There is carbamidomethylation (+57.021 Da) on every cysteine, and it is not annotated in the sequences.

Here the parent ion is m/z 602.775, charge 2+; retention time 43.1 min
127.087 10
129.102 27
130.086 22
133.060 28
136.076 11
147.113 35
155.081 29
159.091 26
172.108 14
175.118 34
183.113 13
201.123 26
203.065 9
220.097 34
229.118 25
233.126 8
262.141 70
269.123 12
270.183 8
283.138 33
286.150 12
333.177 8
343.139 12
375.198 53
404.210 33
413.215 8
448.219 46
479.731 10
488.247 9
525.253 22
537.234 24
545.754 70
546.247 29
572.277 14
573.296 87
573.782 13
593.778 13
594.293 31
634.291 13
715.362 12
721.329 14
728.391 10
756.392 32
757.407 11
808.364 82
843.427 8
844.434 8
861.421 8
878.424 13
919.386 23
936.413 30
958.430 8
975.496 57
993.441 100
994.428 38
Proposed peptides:
1) GGPGQSSWWDK [0.99]
PTMs: none; Formula: C54H73N15O17; Theoretical neutral mass: 1203.5309 Da; Intensity explained: 47%; Cleavages seen: 9 of 10; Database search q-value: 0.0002; Protein: 2,3,4,5-tetrahydropyridine-2,6-dicarboxylate N-succinyltransferase (dapD, Q576T5); Position in protein: 82-92; Species: Brucella abortus
Assigned peaks: int GP-CO 127.09; y(1)-H2O+ 129.10; y(1)-NH3+ 130.09; y(1)+ 147.11; int GP 155.08; imm(W) 159.09; y(2)+ 262.14; b(4)+ 269.12; int PGQ 283.14; y(3)+ 448.22; y(9)-NH3++ 537.23; y(9)++ 545.75; precursor-H2O++ 593.78; y(4)+ 634.29; y(5)+ 721.33; y(6)+ 808.36; y(7)-NH3+ 919.39; y(7)+ 936.41; y(8)+ 993.44

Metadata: The analysed material came from Brucella abortus. Recorded for this sample: strain: 104-M; material: cells. Protein digestion was performed with trypsin. MS used: Q Exactive.